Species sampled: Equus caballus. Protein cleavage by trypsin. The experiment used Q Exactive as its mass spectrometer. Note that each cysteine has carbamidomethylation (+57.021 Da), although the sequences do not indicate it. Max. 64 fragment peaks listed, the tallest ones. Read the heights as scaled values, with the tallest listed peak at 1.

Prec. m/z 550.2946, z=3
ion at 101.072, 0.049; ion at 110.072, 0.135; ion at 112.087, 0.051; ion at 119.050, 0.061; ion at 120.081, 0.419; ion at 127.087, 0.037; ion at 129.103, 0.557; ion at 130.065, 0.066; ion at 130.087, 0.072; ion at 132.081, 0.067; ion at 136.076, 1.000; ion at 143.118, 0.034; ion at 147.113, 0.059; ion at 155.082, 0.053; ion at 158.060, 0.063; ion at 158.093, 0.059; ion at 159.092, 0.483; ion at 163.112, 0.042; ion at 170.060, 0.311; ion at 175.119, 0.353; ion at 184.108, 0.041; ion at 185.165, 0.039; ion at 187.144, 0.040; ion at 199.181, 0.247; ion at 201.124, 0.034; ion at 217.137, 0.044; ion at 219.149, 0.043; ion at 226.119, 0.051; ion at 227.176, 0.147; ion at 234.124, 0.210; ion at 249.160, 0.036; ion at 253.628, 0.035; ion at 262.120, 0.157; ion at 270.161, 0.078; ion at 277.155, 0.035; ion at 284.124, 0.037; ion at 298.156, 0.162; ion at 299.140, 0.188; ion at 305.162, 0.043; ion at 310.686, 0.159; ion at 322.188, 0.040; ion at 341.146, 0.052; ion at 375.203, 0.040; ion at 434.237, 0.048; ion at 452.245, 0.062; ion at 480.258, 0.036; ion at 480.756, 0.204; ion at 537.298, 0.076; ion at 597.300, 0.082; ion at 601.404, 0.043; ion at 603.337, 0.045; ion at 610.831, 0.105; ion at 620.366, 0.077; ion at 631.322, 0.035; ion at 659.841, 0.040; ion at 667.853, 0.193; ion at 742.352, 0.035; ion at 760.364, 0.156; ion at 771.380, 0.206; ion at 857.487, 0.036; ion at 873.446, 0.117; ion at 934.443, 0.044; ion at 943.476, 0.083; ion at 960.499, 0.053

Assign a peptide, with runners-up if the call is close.
- WKNFIGPADAAFRR (good, 90%)

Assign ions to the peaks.
y1 at 175.119 | y5 at 620.366 | y5^2 at 310.686 | y8^2 at 452.245 | y9 at 960.499 | y9^2 at 480.756 | y10^2 at 537.298 | y11^2 at 610.831 | y12^2 at 667.853 | b2^2 at 158.093 | b12^2 at 659.841 | y5-17 at 603.337 | y9-17 at 943.476 | b2-17 at 298.156 | GPA internal at 226.119 | PAD internal at 284.124 | GPAD internal at 341.146 | NFI internal at 375.203 | imm. R-17 at 112.087 | imm. F at 120.081 | imm. W at 159.092
Further peaks fit a co-eluting peptide: LLIYYATSR (2+, m/z 550.31): b2 at 227.176 | y4 at 434.237 | y5 at 597.300 | y6 at 760.364 | y7 at 873.446